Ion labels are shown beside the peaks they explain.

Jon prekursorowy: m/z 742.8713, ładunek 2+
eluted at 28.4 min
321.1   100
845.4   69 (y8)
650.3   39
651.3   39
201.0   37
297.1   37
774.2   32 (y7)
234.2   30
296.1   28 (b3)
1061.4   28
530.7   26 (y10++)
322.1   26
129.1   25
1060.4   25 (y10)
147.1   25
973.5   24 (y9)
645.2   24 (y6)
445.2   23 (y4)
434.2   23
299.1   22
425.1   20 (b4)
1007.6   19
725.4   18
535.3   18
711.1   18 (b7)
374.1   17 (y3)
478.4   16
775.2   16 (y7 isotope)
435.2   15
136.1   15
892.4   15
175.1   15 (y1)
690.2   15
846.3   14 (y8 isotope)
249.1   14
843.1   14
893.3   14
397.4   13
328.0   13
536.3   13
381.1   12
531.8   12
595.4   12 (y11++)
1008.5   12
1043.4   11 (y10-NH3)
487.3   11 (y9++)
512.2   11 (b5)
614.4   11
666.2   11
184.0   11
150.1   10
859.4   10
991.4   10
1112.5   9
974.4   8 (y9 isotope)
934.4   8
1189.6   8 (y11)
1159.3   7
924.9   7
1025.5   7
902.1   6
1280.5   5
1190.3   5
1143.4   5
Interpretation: [Gln->pyro-Glu]-QIAESQAEAEAAKR
Certainty: 0.99
Close rivals: none
Monoisotopic mass: 1483.7267 Da

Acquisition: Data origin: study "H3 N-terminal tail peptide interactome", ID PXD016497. The sample was taken from Xenopus laevis. The sample: material: egg extract; extract: biotinylated H3.3 N-terminal tail peptide pull-down, streptavidin beads. The proteins underwent trypsin digestion. Spectra were acquired by HCD fragmentation; the instrument was Orbitrap Fusion. Fragment masses are of low resolution, good to about 0.5 m/z.